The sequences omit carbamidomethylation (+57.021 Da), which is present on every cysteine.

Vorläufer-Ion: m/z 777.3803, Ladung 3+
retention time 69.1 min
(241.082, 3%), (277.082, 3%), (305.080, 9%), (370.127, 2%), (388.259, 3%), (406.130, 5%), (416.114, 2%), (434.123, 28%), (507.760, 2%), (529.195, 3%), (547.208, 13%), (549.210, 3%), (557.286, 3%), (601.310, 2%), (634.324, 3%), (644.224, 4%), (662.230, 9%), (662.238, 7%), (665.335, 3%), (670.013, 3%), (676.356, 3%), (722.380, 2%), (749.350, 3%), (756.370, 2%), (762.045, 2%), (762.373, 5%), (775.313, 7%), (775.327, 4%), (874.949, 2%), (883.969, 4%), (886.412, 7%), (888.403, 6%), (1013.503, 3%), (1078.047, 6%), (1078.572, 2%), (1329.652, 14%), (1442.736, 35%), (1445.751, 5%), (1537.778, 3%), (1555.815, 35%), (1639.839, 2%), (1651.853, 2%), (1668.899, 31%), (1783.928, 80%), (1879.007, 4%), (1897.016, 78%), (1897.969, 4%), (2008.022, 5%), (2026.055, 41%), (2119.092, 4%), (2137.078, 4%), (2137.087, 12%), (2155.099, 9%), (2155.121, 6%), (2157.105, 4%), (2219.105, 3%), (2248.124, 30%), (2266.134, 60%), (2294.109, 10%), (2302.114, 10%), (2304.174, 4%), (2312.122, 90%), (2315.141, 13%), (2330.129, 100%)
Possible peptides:
1) (fo)-M(ox)EELDLILESVKHDMDAAVK | 90%
Theoretical neutral mass: 2329.1182 Da
Mass error: +0.4 ppm
Explained intensity: 66%
Protein: Ribosome-recycling factor (frr, A0A3M7TGY0)
Organism: Chryseobacterium nematophagum
Neutral mass: 2329.119 Da
Fragment annotation:
(241.082, 3%) b2-CH4SO, (277.082, 3%) a2, (305.080, 9%) b2, (370.127, 2%) b3-CH4SO, (388.259, 3%) y4, (406.130, 5%) a3, (416.114, 2%) b3-H2O, (434.123, 28%) b3, (507.760, 2%) y9²⁺, (529.195, 3%) b4-H2O, (547.208, 13%) b4, (549.210, 3%) none, (557.286, 3%) y10²⁺, (601.310, 2%) none, (634.324, 3%) y6, (644.224, 4%) b5-H2O, (662.230, 9%) none, (662.238, 7%) b5, (665.335, 3%) y12²⁺, (670.013, 3%) none, (676.356, 3%) none, (722.380, 2%) none, (749.350, 3%) y7, (756.370, 2%) none, (762.045, 2%) none, (762.373, 5%) none, (775.313, 7%) b6, (775.327, 4%) none, (874.949, 2%) none, (883.969, 4%) none, (886.412, 7%) y8, (888.403, 6%) b7, (1013.503, 3%) none, (1078.047, 6%) y19²⁺, (1078.572, 2%) none, (1329.652, 14%) y12, (1442.736, 35%) y13, (1445.751, 5%) none, (1537.778, 3%) none, (1555.815, 35%) y14, (1639.839, 2%) none, (1651.853, 2%) y15-NH3, (1668.899, 31%) y15, (1783.928, 80%) y16, (1879.007, 4%) y17-H2O, (1897.016, 78%) y17, (1897.969, 4%) none, (2008.022, 5%) y18-H2O, (2026.055, 41%) y18, (2119.092, 4%) none, (2137.078, 4%) none, (2137.087, 12%) y19-H2O, (2155.099, 9%) y19, (2155.121, 6%) none, (2157.105, 4%) none, (2219.105, 3%) none, (2248.124, 30%) none, (2266.134, 60%) none, (2294.109, 10%) none, (2302.114, 10%) none, (2304.174, 4%) none, (2312.122, 90%) none, (2315.141, 13%) none, (2330.129, 100%) p

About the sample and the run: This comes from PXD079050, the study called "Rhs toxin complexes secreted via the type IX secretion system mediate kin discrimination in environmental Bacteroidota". The sample analysed here came from Chryseobacterium nematophagum. Experimental condition: material: culture supernatant (secreted proteins); genotype: wild type; time: overnight culture; extract: TCA precipitation. The peptides come from proteins digested with trypsin. Run on timsTOF HT.